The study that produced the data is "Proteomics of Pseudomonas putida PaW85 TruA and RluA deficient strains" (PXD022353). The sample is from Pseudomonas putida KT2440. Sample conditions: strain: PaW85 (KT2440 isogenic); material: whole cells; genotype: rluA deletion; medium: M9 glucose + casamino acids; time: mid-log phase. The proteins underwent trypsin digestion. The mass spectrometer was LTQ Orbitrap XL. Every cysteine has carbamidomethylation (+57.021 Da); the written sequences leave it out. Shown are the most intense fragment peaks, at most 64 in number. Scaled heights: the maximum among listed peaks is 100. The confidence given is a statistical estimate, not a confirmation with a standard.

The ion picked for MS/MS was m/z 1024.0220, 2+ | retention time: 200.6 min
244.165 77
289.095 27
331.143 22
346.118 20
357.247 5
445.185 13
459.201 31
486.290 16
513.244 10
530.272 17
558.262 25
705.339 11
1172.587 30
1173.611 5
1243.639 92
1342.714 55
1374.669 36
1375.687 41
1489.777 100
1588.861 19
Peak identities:
ion	m/z
y13	1489.78
y11	1243.64
y2	244.17
y12	1342.71
b4	459.20
y10	1172.59
int CQ	289.10
b5	558.26
b3	331.14
int GCQ	346.12
y14	1588.86
a5	530.27
y4	486.29
int GCQV	445.19
b6	705.34
y3	357.25
Peptide matches:
1. LGCQVFVADEDLTIEIPK, very strong, 99%
Modifications: only the fixed ones
Elemental formula: C91H147N21O30S
Intensity explained: 86%
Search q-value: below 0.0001
From protein: 2Fe-2S ferredoxin (fdx, Q88PK3)
Protein's organism: Pseudomonas putida
Measured neutral mass: 2046.029 Da
Order taken from the database: L1-C3, D9-I14, P17-K18